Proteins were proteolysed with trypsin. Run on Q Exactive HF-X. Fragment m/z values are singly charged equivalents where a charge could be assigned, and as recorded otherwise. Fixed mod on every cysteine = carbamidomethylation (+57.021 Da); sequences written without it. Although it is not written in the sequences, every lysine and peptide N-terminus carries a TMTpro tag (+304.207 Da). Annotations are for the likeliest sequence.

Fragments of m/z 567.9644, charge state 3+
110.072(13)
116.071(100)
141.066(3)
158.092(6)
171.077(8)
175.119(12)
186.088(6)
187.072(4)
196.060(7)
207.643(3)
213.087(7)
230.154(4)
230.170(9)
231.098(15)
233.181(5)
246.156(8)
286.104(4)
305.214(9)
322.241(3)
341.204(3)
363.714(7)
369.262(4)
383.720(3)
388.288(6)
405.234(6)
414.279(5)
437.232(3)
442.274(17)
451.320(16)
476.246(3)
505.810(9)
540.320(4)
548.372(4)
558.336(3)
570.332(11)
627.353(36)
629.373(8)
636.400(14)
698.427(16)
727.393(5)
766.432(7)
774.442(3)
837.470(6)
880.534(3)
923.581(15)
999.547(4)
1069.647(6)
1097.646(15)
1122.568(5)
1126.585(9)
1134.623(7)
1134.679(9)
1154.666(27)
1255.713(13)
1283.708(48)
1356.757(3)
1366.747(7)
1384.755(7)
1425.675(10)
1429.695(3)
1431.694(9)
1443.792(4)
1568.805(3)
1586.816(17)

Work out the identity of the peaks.
y_1 at 116.07, y_2 at 231.10, b_1(2+) at 369.26, b_3 at 923.58, b_4(2+) at 505.81, b_5 at 1097.65, b_6 at 1154.67, b_7 at 1283.71, b_8 at 1384.76, b_10 at 1586.82, y_2-H2O at 213.09, b_5-H2O(2+) at 540.32, b_8-H2O at 1366.75, b_9-H2O(2+) at 727.39, b_10-H2O at 1568.81, a_5 at 1069.65, a_7 at 1255.71, a_8 at 1356.76, internal GE at 187.07, intact tag at 305.21

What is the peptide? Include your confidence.
KGESSGETSDP, almost certain

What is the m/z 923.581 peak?
The annotation at m/z 923.581 is b_3, which stands for the first 3 residues (KGE), charge 1+.

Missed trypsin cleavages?
1 altogether: after K1.

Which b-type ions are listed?
b1, b3, b4, b5, b6, b7, b8 and b10.

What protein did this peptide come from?
Heat shock protein beta-2 isoform X1 (HSPB2, A0A9F2Q377), residues 169 to 179.